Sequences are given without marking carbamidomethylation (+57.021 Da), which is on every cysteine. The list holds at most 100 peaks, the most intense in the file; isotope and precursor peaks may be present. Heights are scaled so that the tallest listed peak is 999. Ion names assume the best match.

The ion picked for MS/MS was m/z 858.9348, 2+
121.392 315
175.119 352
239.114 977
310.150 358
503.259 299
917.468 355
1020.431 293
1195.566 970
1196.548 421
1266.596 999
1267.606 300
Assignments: y1 = 175.119; y4 = 503.259; y8 = 917.468; y10 = 1195.566; y11 = 1266.596; internal TH = 239.114; internal THA = 310.150; y11 isotope = 1267.606
Call: LVTHAYDVLSDAEQR, fairly high
Elemental formula: C74H117N21O26 | Calculated monoisotopic mass: 1715.8479 Da | Share of listed intensity explained: 82% | Bonds covered: 5 of 14 | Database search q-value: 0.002 | Measured neutral mass: 1715.855 Da

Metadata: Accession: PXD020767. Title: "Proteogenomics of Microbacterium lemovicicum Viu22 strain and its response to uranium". The sample was obtained from Microbacterium sp. LEw-1055. The sample: strain: Viu22. Proteins were subjected to digestion with trypsin. Instrument for these spectra: Q Exactive HF.